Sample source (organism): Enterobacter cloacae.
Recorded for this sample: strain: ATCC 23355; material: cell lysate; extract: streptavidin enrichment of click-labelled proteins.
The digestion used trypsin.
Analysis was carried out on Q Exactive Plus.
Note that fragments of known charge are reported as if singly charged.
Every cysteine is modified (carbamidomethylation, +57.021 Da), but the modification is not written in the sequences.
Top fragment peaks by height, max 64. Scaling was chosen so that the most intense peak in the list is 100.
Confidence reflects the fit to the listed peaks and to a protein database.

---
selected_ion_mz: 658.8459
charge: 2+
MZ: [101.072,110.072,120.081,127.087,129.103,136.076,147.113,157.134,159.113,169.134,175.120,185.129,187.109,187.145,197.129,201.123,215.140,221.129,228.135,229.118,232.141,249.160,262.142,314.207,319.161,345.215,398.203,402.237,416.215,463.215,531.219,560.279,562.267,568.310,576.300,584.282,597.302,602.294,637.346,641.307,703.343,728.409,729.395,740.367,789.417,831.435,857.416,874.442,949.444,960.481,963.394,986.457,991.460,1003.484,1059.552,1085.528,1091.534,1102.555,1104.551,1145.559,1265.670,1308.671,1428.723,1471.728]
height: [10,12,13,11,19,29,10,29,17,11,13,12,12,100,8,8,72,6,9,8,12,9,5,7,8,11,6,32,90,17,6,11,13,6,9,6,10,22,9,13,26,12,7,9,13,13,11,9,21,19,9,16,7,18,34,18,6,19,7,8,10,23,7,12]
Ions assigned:
m/z 147.113: y1 +K
m/z 262.142: y2 +D
m/z 319.161: y3 +G
m/z 416.215: y4 +P
m/z 602.294: y5 +W
m/z 703.343: y6 +T
m/z 874.442: y7 +K[Carbamyl]
m/z 1003.484: y8 +E
m/z 1102.555: y9 +V
m/z 215.140: b2 +TL
m/z 314.207: b3 +V
m/z 129.103: y1-18
m/z 398.203: y4-18
m/z 584.282: y5-18
m/z 857.416: y7-17
m/z 986.457: y8-17
m/z 1085.528: y9-17
m/z 197.129: b2-18
m/z 187.145: a2
m/z 201.123: int. VE-28
m/z 229.118: int. VE
Interpretation: TLVEK[Carbamyl]TWPGDK, probability 0.90
Modifications: carbamylation on K5; Molecular formula: C59H93N15O19; Bonds covered: 9 of 10; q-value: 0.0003; Order not fixed by the main ion series: T1-L2